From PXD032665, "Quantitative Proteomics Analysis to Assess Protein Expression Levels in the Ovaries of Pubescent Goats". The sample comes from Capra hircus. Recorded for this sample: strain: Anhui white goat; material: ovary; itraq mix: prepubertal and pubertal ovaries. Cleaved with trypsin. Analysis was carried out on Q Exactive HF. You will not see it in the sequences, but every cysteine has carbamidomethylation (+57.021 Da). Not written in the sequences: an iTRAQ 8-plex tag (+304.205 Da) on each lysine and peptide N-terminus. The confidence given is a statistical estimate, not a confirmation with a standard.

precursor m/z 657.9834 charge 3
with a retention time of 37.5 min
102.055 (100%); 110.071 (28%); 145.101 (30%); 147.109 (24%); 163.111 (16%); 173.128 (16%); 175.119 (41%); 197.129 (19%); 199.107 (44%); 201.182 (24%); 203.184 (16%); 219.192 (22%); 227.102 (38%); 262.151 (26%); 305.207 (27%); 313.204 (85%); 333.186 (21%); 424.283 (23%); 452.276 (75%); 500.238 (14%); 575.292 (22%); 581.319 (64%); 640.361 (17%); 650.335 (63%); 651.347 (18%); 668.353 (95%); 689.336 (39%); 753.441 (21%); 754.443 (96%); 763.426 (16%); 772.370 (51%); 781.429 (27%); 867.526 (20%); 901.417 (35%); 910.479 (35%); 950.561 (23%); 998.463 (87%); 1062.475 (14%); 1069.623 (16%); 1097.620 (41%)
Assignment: FESLEPEM[Oxidation]NNQASR (firm, 99%)
Error: -1.4 ppm | Matched intensity: 56% | Bond coverage: 10 of 13 | Source protein: Spectrin beta chain (SPTBN1, A0A8C2XT25) | Residues: 928-941
Peak annotations:
102.055 (100%) (Imm-E); 110.071 (28%) (unassigned); 145.101 (30%) (unassigned); 147.109 (24%) (unassigned); 163.111 (16%) (unassigned); 173.128 (16%) (unassigned); 175.119 (41%) (y1); 197.129 (19%) (unassigned); 199.107 (44%) (unassigned); 201.182 (24%) (unassigned); 203.184 (16%) (unassigned); 219.192 (22%) (unassigned); 227.102 (38%) (unassigned); 262.151 (26%) (y2); 305.207 (27%) (unassigned); 313.204 (85%) (unassigned); 333.186 (21%) (y3); 424.283 (23%) (a1); 452.276 (75%) (b1); 500.238 (14%) (unassigned); 575.292 (22%) (y5); 581.319 (64%) (b2); 640.361 (17%) (a3); 650.335 (63%) (b3-H2O); 651.347 (18%) (unassigned); 668.353 (95%) (b3); 689.336 (39%) (y6); 753.441 (21%) (a4); 754.443 (96%) (unassigned); 763.426 (16%) (b4-H2O); 772.370 (51%) (y7-CH4SO); 781.429 (27%) (b4); 867.526 (20%) (unassigned); 901.417 (35%) (unassigned); 910.479 (35%) (b5); 950.561 (23%) (unassigned); 998.463 (87%) (y9-CH4SO); 1062.475 (14%) (y9); 1069.623 (16%) (unassigned); 1097.620 (41%) (unassigned)